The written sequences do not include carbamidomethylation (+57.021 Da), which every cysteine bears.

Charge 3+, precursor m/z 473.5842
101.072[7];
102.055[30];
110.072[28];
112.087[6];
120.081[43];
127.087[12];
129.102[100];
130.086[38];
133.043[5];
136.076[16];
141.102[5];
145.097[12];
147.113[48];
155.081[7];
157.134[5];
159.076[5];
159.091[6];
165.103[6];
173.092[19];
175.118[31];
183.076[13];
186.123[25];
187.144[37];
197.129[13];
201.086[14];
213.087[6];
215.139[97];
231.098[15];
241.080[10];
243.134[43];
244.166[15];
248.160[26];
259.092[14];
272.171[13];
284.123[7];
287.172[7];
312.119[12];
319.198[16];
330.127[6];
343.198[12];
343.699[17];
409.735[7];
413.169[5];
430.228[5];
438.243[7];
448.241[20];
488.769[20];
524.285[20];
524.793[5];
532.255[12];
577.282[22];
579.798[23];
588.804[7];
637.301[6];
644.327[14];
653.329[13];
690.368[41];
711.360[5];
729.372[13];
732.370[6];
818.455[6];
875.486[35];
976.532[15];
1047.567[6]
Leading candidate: LEEATGKLEEATK, probability 99%
Chemical formula: C60H103N15O24; Precursor mass error: +0.5 ppm; Intensity explained: 72%; Bonds covered: 12 of 12; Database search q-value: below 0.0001; Neutral mass: 1417.731 Da
Peaks accounted for: 129.10: y1-H2O, 215.14: a2, 147.11: y1, 243.13: b2, 690.37: y6, 130.09: y1-NH3, 875.49: y8, 102.06: imm(E), 248.16: y2, 186.12: internal-GK, 579.80: y11-H2O^2, 577.28: y5, 524.29: y10^2, 448.24: y4, 488.77: y9^2, 173.09: internal-AT, 319.20: y3, 976.53: y9, 231.10: internal-EE-CO, 201.09: internal-EA, 644.33: y12-H2O^2, 259.09: internal-EE, 183.08: internal-EA-H2O, 653.33: y12^2, 729.37: b7, 145.10: internal-AT-CO, 312.12: internal-EEA-H2O, 241.08: internal-EE-H2O, 588.80: y11^2, 438.24: y8^2, 409.74: y7^2, 155.08: internal-AT-H2O, 287.17: internal-TGK, 330.13: internal-EEA, 1047.57: y10, 818.46: y7, 159.08: internal-TG, 711.36: b7-H2O, 430.23: y4-H2O

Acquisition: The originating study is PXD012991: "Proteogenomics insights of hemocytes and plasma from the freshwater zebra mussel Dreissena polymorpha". The sample material stems from Dreissena polymorpha. Peptides were produced with trypsin as the protease. MS instrument: Q Exactive.